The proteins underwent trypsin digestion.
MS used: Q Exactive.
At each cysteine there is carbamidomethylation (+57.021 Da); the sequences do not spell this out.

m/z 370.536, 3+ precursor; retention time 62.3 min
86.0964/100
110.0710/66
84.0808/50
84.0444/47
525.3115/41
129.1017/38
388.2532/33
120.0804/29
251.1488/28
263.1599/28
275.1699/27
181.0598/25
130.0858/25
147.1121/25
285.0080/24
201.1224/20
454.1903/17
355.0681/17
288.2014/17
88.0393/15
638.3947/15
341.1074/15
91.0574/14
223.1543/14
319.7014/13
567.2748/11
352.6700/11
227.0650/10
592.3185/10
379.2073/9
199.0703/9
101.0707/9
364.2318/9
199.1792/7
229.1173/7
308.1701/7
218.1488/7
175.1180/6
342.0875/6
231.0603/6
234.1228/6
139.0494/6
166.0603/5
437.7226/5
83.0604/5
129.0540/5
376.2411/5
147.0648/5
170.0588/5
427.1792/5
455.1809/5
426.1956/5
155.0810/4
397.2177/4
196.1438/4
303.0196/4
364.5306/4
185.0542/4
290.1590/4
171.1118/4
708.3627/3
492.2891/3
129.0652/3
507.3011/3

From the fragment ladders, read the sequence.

Given a precursor m/z of 370.536 and a charge of 3+, the neutral mass equals 1108.586 Da.

From a start of water plus a proton (19.018), the y ions read from the C-terminal end:
y1 147.1121: +128.0943 = K
y2 218.1488: +71.0367 = A
y3 275.1699: +57.0211 = G
y4 388.2532: +113.0833 = L/I
y5 525.3115: +137.0583 = H
y6 638.3947: +113.0832 = L/I
Remaining mass between the last y ion and MH+: 471.20 = a stretch of undetermined residues

That gives [471.20 Da]LHLGAK; these steps do not settle the rest. I and L are not distinguished.

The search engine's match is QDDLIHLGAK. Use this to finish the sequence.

QDDL weighs 471.197, for the gap of 471.20.
Its calculated mass is 1108.588 Da, and the precursor gives 1108.586.

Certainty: 0.99
Assigned peaks: y1 = 147.1121, y2 = 218.1488, y3 = 275.1699, y4 = 388.2532, y5 = 525.3115, y5^2+ = 263.1599, y6 = 638.3947, y6^2+ = 319.7014, y7^2+ = 376.2411, y1-H2O = 129.1017, y1-NH3 = 130.0858, y2-NH3 = 201.1224, b2-NH3 = 227.0650, b3-H2O = 341.1074, b3-NH3 = 342.0875, b4-H2O = 454.1903, b5-H2O = 567.2748, b6-H2O^2+ = 352.6700, b8-H2O^2+ = 437.7226, a1 = 101.0707, precursor-H2O^3+ = 364.5306, GA internal = 129.0652, LG internal = 171.1118, IH-CO internal = 223.1543, DL internal = 229.1173, DD internal = 231.0603, IH internal = 251.1488, HLG internal = 308.1701, LIH internal = 364.2318, HLGA internal = 379.2073, imm. Q-NH3 = 84.0444, imm. K-NH3 = 84.0808, imm. L/I = 86.0964, imm. D = 88.0393, imm. H = 110.0710